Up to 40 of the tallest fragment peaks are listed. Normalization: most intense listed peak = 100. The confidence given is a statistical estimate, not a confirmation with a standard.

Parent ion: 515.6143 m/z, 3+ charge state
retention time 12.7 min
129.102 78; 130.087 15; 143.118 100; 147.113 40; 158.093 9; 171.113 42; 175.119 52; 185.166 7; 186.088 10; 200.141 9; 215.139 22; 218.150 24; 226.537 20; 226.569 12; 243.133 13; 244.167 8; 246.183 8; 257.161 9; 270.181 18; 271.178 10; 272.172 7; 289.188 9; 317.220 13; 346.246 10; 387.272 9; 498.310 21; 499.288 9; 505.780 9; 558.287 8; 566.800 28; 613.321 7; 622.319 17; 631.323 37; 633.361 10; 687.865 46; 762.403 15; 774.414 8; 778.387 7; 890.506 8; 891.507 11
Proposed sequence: AVLEGANKETADKAK
Conf.: 0.99
Elemental formula: C65H113N19O24
Calculated monoisotopic mass: 1543.8206 Da
Error: +0.3 ppm
Share of listed intensity explained: 67%
Cleavages seen: 8 of 14
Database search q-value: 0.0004
Neutral mass: 1543.821 Da
Order not shown by the fragments: A1-V2, G5-K8, T10-D12
Annotated peaks:
m/z 129.102: y1-H2O
m/z 130.087: y1-NH3
m/z 143.118: a2
m/z 147.113: y1
m/z 158.093: AN-CO internal
m/z 171.113: b2
m/z 186.088: AN internal
m/z 200.141: y2-H2O
m/z 215.139: LE-CO internal
m/z 218.150: y2
m/z 243.133: LE internal
m/z 346.246: y3
m/z 558.287: y11-NH3^2
m/z 566.800: y11^2
m/z 622.319: y12-H2O^2
m/z 631.323: y12^2
m/z 633.361: y6
m/z 687.865: y13^2
m/z 762.403: y7

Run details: Recorded for this sample: material: tomb wall material. The peptides come from proteins digested with trypsin. Data acquired on Orbitrap Exploris 480.